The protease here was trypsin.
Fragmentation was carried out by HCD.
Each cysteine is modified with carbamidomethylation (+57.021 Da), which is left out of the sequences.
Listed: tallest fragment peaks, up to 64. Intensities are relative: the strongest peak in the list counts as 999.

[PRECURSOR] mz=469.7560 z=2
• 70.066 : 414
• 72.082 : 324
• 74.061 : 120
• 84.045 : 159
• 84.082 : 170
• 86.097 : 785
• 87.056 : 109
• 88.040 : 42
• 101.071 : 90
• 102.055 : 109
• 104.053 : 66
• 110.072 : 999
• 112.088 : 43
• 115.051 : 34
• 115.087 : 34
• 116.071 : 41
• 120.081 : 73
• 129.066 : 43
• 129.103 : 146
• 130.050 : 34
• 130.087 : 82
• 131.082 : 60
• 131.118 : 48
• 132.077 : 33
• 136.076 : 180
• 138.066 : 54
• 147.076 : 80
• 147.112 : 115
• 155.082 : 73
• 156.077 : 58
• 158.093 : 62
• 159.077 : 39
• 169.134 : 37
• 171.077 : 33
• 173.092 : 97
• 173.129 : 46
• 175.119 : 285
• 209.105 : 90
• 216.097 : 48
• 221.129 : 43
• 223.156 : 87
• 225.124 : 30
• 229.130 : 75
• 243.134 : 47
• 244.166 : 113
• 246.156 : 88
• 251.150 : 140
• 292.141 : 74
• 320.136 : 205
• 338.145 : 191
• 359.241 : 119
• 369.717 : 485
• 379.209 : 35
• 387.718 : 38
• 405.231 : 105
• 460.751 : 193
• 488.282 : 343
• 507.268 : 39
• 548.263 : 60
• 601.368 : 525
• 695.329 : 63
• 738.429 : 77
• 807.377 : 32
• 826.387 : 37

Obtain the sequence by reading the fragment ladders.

Taking the precursor at m/z 469.7560 with its charge of 2+, we get a neutral mass of 937.497 Da.

y-ion series, C-terminus onward, starting at 19.018 (water plus a proton):
y1 175.119: +156.101 = R
y2 246.156: +71.037 = A
y3 359.241: +113.085 = L/I
y4 488.282: +129.041 = E
y5 601.368: +113.086 = L/I
y6 738.429: +137.061 = H
From the last y ion up to MH+: 200.08 = a gap, perhaps A + E

From these steps alone: <gap 200.08>HLELAR. L is written for L/I.

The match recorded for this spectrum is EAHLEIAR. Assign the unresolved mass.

200.08 = EA (calculated 200.080)
Whole peptide: calculated 937.498 Da, measured 937.497.

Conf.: near certain, 99%
Ion assignments:
- 175.12: y1+
- 246.16: y2+
- 359.24: y3+
- 488.28: y4+
- 601.37: y5+
- 738.43: y6+
- 369.72: y6++
- 405.23: y7++
- 338.15: b3+
- 158.09: y1-NH3+
- 229.13: y2-NH3+
- 320.14: b3-H2O+
- 102.06: a1+
- 173.09: a2+
- 460.75: prec-H2O++
- 209.11: AH internal
- 223.16: HL-CO internal
- 225.12: LE-H2O internal
- 243.13: LE internal
- 251.15: HL internal
- 84.05: imm E-H2O
- 86.10: imm L/I
- 110.07: imm H
- 112.09: imm R-NH3